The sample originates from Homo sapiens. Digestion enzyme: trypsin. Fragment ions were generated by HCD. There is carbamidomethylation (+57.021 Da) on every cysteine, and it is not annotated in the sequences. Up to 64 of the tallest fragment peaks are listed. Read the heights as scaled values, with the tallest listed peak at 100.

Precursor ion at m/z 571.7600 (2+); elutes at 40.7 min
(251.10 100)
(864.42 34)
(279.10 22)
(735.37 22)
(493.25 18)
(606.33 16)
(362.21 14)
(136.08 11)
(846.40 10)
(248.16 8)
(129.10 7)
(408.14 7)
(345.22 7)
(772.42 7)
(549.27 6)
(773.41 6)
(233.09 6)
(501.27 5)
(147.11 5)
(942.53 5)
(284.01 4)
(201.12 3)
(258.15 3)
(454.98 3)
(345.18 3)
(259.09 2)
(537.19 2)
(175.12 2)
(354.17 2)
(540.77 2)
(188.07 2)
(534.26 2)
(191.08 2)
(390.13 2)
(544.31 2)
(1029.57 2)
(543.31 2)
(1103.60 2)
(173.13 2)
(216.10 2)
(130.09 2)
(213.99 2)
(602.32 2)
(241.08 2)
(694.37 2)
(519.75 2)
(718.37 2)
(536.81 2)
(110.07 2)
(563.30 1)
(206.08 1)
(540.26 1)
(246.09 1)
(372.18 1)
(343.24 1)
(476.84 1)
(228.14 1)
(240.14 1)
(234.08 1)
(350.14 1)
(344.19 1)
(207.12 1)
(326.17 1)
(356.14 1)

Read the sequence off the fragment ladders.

The precursor has m/z 571.7600 and charge 2+, which gives a neutral mass of 1141.505 Da.

Starting from water plus a proton (19.018), the y series reads from the C-terminus:
y1 147.11: +128.09 = K
y2 248.16: +101.05 = T
y3 362.21: +114.05 = N
y4 493.25: +131.04 = M
y5 606.33: +113.08 = L/I
y6 735.37: +129.04 = E
y7 864.42: +129.05 = tentatively E
Spacing between the final y ion and MH+: 278.09 = a gap (could be D + Y, or F + M, or M + M(+15.99), in either order)

Take a proton (1.007) as the start and read the b series from the N-terminus:
b2 279.10: +278.09 = a gap (could be D + Y, or F + M, or M + M(+15.99), in either order)
b3 408.14: +129.04 = tentatively E
b4 537.19: +129.05 = E

These steps get as far as [gap 278.09][gap 129.04]ELMNTK, leaving the gaps open. L stands for leucine or isoleucine, which have the same mass.

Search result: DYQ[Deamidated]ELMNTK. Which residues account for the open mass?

DY accounts for the 278.09 gap (calc. 278.090).
Q[Deamidated] accounts for the 129.04 gap (calc. 129.043).
Its calculated mass is 1141.496 Da, and the precursor gives 1141.505.

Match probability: 0.99
Peak annotations:
y1-18: 129.10
y1-17: 130.09
Y immonium: 136.08
y1: 147.11
internal-NT: 216.10
internal-Q[Deamidated]E-18: 241.08
internal-MN: 246.09
y2: 248.16
a2: 251.10
internal-Q[Deamidated]E: 259.09
b2: 279.10
y3-18: 344.19
y3-17: 345.18
internal-Q[Deamidated]EL-18: 354.17
y3: 362.21
internal-Q[Deamidated]EL: 372.18
b3-18: 390.13
b3: 408.14
y4: 493.25
b4: 537.19
y5: 606.33
y6: 735.37
y7-18: 846.40
y7: 864.42